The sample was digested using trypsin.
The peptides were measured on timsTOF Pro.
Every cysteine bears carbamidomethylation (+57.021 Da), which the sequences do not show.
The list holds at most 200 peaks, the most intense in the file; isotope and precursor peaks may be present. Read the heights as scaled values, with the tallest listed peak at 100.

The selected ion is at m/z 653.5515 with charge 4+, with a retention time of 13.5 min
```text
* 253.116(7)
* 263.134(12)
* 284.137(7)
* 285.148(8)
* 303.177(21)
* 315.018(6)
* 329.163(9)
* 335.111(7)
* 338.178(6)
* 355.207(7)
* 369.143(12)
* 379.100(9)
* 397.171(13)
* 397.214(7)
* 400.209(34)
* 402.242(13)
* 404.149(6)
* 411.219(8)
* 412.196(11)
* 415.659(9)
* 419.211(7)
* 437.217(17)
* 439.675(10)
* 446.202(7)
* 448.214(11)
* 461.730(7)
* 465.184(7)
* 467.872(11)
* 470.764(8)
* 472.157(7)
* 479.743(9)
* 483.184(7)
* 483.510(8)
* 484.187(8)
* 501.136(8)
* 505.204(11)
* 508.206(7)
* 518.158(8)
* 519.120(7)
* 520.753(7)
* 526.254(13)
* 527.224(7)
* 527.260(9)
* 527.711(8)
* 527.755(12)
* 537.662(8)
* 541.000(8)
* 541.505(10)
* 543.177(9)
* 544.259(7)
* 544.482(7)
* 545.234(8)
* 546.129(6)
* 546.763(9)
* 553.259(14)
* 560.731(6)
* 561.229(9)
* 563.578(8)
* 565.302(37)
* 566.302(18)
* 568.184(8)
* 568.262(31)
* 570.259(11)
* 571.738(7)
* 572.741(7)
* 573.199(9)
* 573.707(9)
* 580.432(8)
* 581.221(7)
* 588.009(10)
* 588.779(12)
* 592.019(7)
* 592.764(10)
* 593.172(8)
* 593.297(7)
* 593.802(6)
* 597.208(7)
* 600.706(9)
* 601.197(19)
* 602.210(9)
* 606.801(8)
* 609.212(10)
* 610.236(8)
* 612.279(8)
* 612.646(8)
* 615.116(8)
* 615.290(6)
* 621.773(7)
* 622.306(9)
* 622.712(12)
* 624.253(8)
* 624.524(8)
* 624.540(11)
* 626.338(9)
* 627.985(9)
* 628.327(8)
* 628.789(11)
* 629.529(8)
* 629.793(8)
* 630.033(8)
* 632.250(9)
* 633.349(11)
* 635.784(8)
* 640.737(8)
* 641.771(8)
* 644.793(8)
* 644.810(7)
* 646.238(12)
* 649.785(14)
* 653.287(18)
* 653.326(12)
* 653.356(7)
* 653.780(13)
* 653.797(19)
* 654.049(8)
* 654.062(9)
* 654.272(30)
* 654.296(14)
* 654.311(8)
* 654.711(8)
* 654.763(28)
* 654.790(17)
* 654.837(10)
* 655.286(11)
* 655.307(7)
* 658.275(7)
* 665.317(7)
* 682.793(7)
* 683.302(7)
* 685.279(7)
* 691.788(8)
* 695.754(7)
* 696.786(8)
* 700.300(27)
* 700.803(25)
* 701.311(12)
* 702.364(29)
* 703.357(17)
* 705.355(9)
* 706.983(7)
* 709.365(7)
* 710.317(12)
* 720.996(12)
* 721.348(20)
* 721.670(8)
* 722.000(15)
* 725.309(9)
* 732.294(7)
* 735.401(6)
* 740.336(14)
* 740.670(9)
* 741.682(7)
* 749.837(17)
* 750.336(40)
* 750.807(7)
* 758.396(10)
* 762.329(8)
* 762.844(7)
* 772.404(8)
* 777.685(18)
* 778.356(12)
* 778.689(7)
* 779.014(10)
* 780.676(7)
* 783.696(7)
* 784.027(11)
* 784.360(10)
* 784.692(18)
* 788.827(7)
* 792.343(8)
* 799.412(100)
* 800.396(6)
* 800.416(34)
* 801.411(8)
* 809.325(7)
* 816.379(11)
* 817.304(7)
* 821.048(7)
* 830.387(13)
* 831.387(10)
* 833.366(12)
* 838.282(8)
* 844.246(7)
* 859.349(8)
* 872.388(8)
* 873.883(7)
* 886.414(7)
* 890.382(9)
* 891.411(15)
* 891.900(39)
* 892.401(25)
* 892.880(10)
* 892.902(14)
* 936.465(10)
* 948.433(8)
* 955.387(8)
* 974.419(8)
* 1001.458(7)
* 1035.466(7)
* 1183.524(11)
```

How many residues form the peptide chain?
The peptide is 23 residues long.

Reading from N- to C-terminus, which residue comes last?
R = arginine.

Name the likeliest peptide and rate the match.
VYMGHGGKPWVTDCSHPHYVAGR 0.99

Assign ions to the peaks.
263.134 → b2
303.177 → y3
400.209 → y7^2
402.242 → y4
565.302 → y5
566.302 → y5+i
606.801 → b11^2
649.785 → y11^2
691.788 → y12-NH3^2
700.300 → y12^2
700.803 → y12^2+i
701.311 → y12^2+2i
702.364 → y6
720.996 → y19^3
749.837 → y13^2
783.696 → y21^3
784.027 → y21^3+i
784.360 → y21^3+2i
784.692 → y21^3+3i
799.412 → y7
800.416 → y7+i
830.387 → b8
831.387 → b8+i
891.411 → y15^2
936.465 → y8
1183.524 → y10

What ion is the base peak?
The ion y7 gives the peak at m/z 799.412; it corresponds to the last 7 residues (PHYVAGR), charge 1+.

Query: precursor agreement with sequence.
By calculation the m/z is 653.5575, which means an error of -9.2 ppm.